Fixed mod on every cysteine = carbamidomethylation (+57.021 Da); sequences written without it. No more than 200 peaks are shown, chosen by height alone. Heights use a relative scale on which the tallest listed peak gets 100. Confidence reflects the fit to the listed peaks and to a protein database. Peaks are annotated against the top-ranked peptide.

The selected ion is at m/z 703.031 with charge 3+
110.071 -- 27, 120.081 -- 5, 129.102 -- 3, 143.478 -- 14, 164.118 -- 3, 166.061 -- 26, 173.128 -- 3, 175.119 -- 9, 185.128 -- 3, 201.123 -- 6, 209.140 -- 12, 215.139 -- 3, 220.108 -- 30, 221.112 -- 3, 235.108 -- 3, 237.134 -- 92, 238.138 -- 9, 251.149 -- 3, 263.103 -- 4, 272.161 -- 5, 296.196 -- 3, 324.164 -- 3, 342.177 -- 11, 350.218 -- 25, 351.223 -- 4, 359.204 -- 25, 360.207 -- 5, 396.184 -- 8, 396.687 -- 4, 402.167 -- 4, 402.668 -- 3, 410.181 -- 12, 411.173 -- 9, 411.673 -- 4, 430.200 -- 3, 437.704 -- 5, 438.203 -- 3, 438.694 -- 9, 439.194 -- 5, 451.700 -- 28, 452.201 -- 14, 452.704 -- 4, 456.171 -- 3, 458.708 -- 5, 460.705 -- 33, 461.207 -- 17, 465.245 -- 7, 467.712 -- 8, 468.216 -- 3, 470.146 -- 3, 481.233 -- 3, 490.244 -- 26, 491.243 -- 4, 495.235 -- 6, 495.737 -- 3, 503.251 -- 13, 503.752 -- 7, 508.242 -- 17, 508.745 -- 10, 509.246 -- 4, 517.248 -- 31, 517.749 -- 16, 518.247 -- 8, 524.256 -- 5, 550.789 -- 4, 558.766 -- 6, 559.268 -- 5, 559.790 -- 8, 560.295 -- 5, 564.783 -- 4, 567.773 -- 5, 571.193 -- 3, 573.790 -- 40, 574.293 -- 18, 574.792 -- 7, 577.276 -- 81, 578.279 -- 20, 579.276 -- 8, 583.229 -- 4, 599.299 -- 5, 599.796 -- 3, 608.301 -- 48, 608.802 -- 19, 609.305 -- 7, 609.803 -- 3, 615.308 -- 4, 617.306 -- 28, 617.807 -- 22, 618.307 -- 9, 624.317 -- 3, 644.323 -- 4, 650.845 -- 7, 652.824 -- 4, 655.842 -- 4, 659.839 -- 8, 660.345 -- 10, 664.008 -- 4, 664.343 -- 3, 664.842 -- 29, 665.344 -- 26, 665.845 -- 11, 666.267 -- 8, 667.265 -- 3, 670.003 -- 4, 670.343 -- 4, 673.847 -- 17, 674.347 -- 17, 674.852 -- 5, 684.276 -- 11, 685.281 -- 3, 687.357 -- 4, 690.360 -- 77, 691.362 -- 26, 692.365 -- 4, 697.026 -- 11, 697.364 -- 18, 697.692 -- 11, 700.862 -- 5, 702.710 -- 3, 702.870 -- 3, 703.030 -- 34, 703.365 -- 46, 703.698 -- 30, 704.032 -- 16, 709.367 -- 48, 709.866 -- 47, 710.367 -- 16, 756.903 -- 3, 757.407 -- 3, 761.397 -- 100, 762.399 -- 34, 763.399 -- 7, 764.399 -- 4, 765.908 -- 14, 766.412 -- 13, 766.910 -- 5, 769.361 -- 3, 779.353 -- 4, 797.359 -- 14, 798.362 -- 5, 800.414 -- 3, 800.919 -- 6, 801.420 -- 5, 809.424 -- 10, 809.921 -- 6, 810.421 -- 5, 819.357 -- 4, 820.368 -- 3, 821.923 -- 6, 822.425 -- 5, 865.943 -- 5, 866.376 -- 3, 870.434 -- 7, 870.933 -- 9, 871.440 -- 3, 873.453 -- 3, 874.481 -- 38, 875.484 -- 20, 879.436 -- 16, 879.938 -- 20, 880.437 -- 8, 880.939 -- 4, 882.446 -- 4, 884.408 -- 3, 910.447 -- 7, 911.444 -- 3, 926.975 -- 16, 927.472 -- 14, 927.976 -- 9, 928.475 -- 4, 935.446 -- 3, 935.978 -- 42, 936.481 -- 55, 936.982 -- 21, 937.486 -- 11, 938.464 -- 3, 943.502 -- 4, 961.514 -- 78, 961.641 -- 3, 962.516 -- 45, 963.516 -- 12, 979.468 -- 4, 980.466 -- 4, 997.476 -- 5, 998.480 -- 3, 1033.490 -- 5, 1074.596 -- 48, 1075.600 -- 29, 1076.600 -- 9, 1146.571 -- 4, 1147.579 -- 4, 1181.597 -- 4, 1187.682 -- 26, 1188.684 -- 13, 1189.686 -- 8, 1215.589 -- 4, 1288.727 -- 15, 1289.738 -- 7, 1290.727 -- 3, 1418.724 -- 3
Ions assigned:
- y1, 175.119
- y3, 359.204
- y4, 490.244
- y5, 577.276
- y6, 690.360
- y7, 761.397
- y8, 874.481
- y9, 961.514
- y10, 1074.596
- y11, 1187.682
- y12, 1288.727
- y15++, 821.923
- y16++, 879.436
- y17++, 935.978
- y17+++, 624.317
- b2, 237.134
- b3, 350.218
- b4, 465.245
- b7, 819.357
- b7++, 410.181
- b8++, 460.705
- b9, 1033.490
- b9++, 517.248
- b10, 1146.571
- b10++, 573.790
- b11++, 617.306
- b12++, 673.847
- b13++, 709.367
- b14++, 765.908
- b15++, 809.424
- y3-NH3, 342.177
- y9-H2O, 943.502
- y16-H2O++, 870.434
- y17-H2O++, 926.975
- b8-H2O++, 451.700
- b9-H2O++, 508.242
- b10-H2O++, 564.783
- b11-H2O, 1215.589
- b11-H2O++, 608.301
- b12-H2O++, 664.842
- b14-H2O++, 756.903
- b15-H2O++, 800.414
- b15-NH3++, 800.919
- b16-H2O++, 865.943
- a2, 209.140
- prec-H2O+++, 697.026
- prec+++, 703.030
- int(LS-CO), 173.128
- int(LA), 185.128
- int(LS), 201.123
- int(TL), 215.139
- int(HI), 251.149
- int(SLA), 272.161
- int(N[+0.9840]GCH), 470.146
- H immonium, 110.071
- b2 iso1, 238.138
- b3 iso1, 351.223
- y3 iso1, 360.207
- b8-H2O++ iso1, 452.201
- b8-H2O++ iso2, 452.704
- b8++ iso1, 461.207
- y4 iso1, 491.243
- b9-H2O++ iso1, 508.745
- b9-H2O++ iso2, 509.246
- b9++ iso1, 517.749
- b9++ iso2, 518.247
- b10++ iso1, 574.293
- b10++ iso2, 574.792
- y5 iso1, 578.279
- b11-H2O++ iso1, 608.802
- b11-H2O++ iso2, 609.305
- b11-H2O++ iso3, 609.803
- b11++ iso1, 617.807
- b11++ iso2, 618.307
- b12-H2O++ iso1, 665.344
- b12-H2O++ iso2, 665.845
- b12++ iso1, 674.347
- b12++ iso2, 674.852
- y6 iso1, 691.362
- y6 iso2, 692.365
- prec-H2O+++ iso1, 697.364
- prec-H2O+++ iso2, 697.692
- prec+++ iso1, 703.365
- prec+++ iso2, 703.698
- prec+++ iso3, 704.032
- b13++ iso1, 709.866
- b13++ iso2, 710.367
- b14-H2O++ iso1, 757.407
- y7 iso1, 762.399
- y7 iso2, 763.399
- y7 iso3, 764.399
- b14++ iso1, 766.412
- b14++ iso2, 766.910
- b15-NH3++ iso1, 801.420
- b15++ iso1, 809.921
- b15++ iso2, 810.421
- b7 iso1, 820.368
- y15++ iso1, 822.425
- y16-H2O++ iso1, 870.933
- y16-H2O++ iso2, 871.440
- y8 iso1, 875.484
- y16++ iso1, 879.938
- y16++ iso2, 880.437
- y16++ iso3, 880.939
- y17-H2O++ iso1, 927.472
- y17-H2O++ iso2, 927.976
- y17-H2O++ iso3, 928.475
- y17++ iso1, 936.481
- y17++ iso2, 936.982
- y17++ iso3, 937.486
- y9 iso1, 962.516
- y9 iso2, 963.516
- y10 iso1, 1075.600
- y10 iso2, 1076.600
- b10 iso1, 1147.579
- y11 iso1, 1188.684
- y11 iso2, 1189.686
- y12 iso1, 1289.738
Peptide: VHIN[+0.9840]GCHTLLSLALSMPSR
ID confidence: almost certain
Next best: nothing close
Calculated monoisotopic mass: 2106.0714 Da; Bond coverage: 14 of 18; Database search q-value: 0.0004; From protein: Condensin complex subunit dpy-26 (dpy-26, G5EGE9); Position in protein: 1124-1142; Protein's organism: Caenorhabditis elegans; Order not shown by the fragments: V1-H2, G5-H7, P17-S18

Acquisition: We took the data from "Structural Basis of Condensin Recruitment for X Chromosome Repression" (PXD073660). The sample was taken from Caenorhabditis elegans. Sample conditions: treatment: BS3 cross-linking; dose: 0.5 mM BS3; extract: in-gel trypsin digest of cross-linked bands. The proteins underwent trypsin digestion. Spectrometer: Orbitrap Ascend.